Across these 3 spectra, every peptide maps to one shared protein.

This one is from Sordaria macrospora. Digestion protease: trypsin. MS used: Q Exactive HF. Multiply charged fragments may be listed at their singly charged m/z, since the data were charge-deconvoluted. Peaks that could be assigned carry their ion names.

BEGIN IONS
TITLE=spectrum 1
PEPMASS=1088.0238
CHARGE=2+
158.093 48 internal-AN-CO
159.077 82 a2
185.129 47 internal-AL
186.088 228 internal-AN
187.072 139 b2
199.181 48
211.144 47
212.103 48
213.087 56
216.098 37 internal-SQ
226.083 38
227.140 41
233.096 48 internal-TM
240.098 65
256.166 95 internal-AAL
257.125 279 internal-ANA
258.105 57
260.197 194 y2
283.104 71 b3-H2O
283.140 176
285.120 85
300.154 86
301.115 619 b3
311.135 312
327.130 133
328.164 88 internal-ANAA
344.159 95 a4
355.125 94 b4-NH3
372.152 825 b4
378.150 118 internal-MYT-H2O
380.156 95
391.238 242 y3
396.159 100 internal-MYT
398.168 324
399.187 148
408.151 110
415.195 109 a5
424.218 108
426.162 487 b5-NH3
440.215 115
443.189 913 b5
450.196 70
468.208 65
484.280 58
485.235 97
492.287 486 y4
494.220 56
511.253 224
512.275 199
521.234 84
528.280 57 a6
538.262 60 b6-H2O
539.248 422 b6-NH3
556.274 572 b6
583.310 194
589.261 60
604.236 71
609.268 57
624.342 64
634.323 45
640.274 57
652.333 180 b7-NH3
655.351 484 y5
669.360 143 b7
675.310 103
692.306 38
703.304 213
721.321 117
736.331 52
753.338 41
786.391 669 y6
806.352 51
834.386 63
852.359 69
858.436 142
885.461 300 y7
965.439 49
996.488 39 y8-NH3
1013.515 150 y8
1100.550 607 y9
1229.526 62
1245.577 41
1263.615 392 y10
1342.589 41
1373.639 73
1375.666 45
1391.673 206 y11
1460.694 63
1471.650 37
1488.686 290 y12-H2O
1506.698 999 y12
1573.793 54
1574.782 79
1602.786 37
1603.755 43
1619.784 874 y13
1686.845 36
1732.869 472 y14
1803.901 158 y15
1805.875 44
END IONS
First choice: DANAALLS(fo)QYSQVMYTMLK [0.90]

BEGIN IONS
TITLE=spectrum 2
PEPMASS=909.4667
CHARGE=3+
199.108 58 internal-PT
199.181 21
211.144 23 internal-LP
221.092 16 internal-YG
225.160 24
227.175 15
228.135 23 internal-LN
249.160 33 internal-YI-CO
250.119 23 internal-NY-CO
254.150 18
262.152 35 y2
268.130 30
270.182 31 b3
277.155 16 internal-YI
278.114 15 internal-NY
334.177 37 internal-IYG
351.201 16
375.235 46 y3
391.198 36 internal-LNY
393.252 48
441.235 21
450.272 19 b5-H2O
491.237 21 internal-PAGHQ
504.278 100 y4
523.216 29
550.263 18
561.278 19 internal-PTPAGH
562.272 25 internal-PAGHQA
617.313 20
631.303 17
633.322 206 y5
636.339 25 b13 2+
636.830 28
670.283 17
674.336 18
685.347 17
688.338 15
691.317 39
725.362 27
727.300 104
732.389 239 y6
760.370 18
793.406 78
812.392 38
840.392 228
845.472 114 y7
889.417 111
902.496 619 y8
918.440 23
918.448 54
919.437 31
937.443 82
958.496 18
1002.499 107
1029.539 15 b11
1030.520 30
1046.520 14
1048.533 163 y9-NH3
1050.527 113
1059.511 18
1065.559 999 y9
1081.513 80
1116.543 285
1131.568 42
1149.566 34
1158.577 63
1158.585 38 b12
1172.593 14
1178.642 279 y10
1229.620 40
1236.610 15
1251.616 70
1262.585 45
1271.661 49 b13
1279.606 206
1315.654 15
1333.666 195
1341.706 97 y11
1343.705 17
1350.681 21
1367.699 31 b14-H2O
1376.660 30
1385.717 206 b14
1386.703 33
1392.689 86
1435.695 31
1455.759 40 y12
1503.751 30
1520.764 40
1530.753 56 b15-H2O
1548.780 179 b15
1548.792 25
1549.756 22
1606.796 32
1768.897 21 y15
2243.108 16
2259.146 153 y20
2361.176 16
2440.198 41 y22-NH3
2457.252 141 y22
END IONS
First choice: VGLPTPAGHQAELNYIYGLVEELSR [0.90]

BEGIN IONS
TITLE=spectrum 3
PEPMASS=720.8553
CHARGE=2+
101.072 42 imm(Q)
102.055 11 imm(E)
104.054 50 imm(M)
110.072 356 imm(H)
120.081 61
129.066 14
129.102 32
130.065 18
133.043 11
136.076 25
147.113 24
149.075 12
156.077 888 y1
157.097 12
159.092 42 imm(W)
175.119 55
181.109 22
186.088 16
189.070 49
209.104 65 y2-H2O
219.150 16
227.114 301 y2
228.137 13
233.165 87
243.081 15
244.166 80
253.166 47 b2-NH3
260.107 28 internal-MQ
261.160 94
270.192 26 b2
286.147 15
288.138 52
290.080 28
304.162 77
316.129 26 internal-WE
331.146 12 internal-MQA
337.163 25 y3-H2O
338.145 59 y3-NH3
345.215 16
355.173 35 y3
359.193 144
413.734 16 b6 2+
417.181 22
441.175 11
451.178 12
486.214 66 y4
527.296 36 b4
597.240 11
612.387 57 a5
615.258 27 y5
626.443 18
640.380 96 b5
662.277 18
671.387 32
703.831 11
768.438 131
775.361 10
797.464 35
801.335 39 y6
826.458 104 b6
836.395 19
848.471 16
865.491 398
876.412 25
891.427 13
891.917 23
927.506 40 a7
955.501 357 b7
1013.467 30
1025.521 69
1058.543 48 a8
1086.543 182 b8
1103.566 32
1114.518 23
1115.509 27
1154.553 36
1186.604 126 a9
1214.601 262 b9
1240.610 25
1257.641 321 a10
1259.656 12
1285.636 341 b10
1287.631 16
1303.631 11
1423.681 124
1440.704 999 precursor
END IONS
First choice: LREQIWEMQAH [0.99]

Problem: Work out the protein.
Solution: Uncharacterized protein (SMACR_05559, A0A8S8ZTV1).

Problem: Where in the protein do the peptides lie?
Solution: VGLPTPAGHQAELNYIYGLVEELSR (14-38), DANAALLSQYSQVMYTMLK (105-123), LREQIWEMQAH (157-167).

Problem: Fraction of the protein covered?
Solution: They account for 55 of the protein's 298 residues (18%).